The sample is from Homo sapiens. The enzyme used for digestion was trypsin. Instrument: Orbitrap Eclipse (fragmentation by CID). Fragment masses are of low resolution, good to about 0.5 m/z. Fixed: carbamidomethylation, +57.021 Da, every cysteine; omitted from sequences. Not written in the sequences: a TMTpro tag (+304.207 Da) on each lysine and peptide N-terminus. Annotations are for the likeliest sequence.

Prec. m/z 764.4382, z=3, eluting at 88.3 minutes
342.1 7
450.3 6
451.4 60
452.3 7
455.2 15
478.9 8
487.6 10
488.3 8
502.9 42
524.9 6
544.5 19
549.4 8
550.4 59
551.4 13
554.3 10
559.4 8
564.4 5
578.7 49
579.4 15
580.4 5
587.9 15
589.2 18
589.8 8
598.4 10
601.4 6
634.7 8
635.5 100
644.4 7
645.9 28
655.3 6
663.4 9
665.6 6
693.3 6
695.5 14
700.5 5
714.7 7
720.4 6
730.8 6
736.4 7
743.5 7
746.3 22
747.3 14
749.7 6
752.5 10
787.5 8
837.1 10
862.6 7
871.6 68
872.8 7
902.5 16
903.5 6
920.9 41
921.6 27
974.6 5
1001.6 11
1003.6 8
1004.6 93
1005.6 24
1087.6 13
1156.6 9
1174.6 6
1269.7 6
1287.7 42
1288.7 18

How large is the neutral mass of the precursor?
2290.293 Da, calculated as (m/z − 1.00728) × 3.

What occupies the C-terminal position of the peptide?
Lysine, symbol K.

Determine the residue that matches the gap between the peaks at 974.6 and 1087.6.
Gap: 113.0 | Match: leucine or isoleucine (L/I) | Residue mass: 113.1

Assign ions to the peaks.
y1 +K 451.4, y2 +V 550.4, y3 +I 663.4, y6 +PED 1004.6, y6(2+) 502.9, y7(2+) +L 559.4, b6 974.6, b7 +L 1087.6, b7(2+) 544.5, b8 +S 1174.6, b8(2+) 587.9, b9 +L 1287.7, b9(2+) 644.4, b13(2+) 871.6, b14(2+) +V 920.9, b8-H2O 1156.6, b8-H2O(2+) 578.7, b9-H2O 1269.7, b9-H2O(2+) 635.5, b13-H2O(2+) 862.6, y1 isotope 452.3, y2 isotope 551.4, y6 isotope 1005.6, b9 isotope 1288.7

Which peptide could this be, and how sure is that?
QPEDSLLSLPEDIVK - 0.99

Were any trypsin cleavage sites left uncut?
Zero missed sites.

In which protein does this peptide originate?
Adenylate cyclase type 8 (ADCY8, P40145), residues 589 to 603.